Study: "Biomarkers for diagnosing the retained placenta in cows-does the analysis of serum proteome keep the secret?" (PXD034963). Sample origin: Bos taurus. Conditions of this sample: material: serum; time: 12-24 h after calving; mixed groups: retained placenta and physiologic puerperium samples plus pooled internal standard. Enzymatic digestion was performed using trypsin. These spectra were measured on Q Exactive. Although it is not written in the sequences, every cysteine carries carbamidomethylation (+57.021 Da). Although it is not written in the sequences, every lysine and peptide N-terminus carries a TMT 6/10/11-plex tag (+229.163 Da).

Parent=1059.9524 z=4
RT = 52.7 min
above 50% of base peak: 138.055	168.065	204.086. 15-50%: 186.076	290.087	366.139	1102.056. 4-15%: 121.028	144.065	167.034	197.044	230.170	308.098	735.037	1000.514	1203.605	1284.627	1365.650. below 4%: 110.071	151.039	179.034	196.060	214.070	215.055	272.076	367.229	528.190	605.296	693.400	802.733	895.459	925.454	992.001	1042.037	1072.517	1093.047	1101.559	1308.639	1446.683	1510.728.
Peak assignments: 367.229 [b(1)+ +H], 925.454 [b(6)+], 1072.517 [b(7)+ +F], 605.296 [b(8)++ +H], 1308.639 [b(9)+ +V], 1510.728 [b(11)+ +SD], 138.055 [ox HexNAc fragment], 144.065 [ox HexNAc fragment], 168.065 [ox HexNAc-2H2O], 186.076 [ox HexNAc-H2O], 204.086 [ox HexNAc], 290.087 [ox NeuGc-H2O], 308.098 [ox NeuGc], 366.139 [ox HexHexNAc], 528.190 [ox Hex2HexNAc], 735.037 [Y1+++], 802.733 [Y2+++], 1000.514 [Y0++], 1102.056 [Y1++], 1203.605 [Y2++], 1284.627 [Y3++], 1365.650 [Y4++], 1446.683 [Y5++], 110.071 [imm. H], 230.170 [tag ion]
Rank 1: HTEQAEFHVSDN(HexNAc4Hex5NeuGc2)K
Match confidence: 90%
Modifications: an N-glycan of composition HexNAc4Hex5NeuGc2 on N12
Formula: C165[13C]8H272N28[15N]2O91
Error: +0.4 ppm
Precursor neutral mass: 4235.780 Da